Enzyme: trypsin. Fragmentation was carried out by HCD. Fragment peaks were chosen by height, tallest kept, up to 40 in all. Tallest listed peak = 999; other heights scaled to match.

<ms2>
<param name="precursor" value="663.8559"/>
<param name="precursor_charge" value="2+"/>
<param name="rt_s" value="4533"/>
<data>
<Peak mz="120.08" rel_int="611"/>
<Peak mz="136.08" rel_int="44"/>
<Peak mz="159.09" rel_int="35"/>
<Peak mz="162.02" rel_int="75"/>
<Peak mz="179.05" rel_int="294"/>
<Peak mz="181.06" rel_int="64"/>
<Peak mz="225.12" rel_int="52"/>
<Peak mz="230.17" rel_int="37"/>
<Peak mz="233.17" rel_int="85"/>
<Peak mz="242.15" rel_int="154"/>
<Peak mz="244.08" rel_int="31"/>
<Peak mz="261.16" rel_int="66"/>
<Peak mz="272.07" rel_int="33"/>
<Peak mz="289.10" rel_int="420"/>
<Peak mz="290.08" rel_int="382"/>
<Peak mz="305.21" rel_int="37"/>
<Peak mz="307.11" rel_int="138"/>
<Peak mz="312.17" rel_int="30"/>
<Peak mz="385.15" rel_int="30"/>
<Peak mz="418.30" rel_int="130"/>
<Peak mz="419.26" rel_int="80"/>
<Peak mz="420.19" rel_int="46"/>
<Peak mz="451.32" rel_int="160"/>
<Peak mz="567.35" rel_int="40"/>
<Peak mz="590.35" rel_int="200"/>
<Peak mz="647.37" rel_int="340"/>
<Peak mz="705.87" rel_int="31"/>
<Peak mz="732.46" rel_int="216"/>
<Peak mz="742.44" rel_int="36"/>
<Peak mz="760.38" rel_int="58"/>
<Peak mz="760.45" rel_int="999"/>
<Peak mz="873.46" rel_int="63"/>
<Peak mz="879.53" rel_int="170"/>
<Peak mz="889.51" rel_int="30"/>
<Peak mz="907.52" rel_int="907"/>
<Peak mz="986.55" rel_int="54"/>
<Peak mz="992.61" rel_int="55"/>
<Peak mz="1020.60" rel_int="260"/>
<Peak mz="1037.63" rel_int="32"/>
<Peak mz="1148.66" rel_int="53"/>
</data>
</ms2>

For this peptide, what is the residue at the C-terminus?
That is cysteine (C).

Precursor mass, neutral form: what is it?
From (m/z − 1.00728) × 2 we get 1325.697 Da.

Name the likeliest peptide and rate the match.
[TMTpro]-LGDGLFLQC[Carbamidomethyl]
How sure: 99%

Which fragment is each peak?
b_5 760.45, b_6 907.52, Imm-F 120.08, y_2-H2O 289.10, y_2-NH3 290.08, b_4 647.37, y_1 179.05, b_7 1020.60, a_5 732.46, b_3 590.35, a_6 879.53, internal LQ 242.15, y_2 307.11, b_1 418.30, internal LF-CO 233.17, internal LF 261.16, a_7 992.61, b_8 1148.66, y_3 420.19, intact tag 305.21, b_5-H2O 742.44, b_6-H2O 889.51